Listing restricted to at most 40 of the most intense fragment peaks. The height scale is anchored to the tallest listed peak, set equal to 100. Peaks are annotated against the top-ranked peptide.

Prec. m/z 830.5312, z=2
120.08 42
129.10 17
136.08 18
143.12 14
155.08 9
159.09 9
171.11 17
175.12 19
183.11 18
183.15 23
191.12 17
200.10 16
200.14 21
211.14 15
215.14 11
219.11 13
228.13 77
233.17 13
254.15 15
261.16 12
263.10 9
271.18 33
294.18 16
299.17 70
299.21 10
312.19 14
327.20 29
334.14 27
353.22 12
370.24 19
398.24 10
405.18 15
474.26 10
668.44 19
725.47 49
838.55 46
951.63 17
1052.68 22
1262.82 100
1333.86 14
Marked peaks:
175.12  y1 +R
668.44  y6
725.47  y7 +G
838.55  y8 +L
951.63  y9 +I
1052.68  y10 +T
1262.82  y12 +PL
1333.86  y13 +A
228.13  b3 +GAV
327.20  b4 +V
398.24  b5 +A
271.18  y2-NH3
200.14  a3
299.21  a4
370.24  a5
143.12  int(AV-CO)
155.08  int(GP)
171.11  int(AV)
183.15  int(PL-CO)
211.14  int(PL)
215.14  int(LT)
294.18  int(PLT-H2O)
312.19  int(PLT)
Call: GAVVAPLTILGGPLLLR
P(correct): 99%
Mods: none; Elemental formula: C78H138N20O19; Theoretical neutral mass: 1659.0447 Da; Precursor error: +1.9 ppm; Backbone bonds with an ion: 9 of 16; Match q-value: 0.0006; Precursor neutral mass: 1659.048 Da; Peptide ends: one end was not made by the enzyme; Stretches of unproven order: G1-V3, P6-L7, G12-L16

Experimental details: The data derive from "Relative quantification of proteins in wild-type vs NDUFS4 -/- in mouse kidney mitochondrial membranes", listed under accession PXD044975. Material from Mus musculus was analysed. The study examines how loss of complex I subunit NDUFS4, in a mouse model of Leigh syndrome, affects complex I structure, assembly and function. This dataset gives label-free relative quantification of proteins in kidney mitochondrial membranes from wild-type and ndufs4 knockout littermates, with repeated injections of one sample per genotype. Recorded for this sample: material: kidney mitochondrial membranes; genotype: Ndufs4 knockout (-/-); health: Leigh syndrome model; time: age 4-5 weeks. Digestion of the proteins employed trypsin. Mass spectrometer: Q Exactive HF. Fragmentation method: HCD.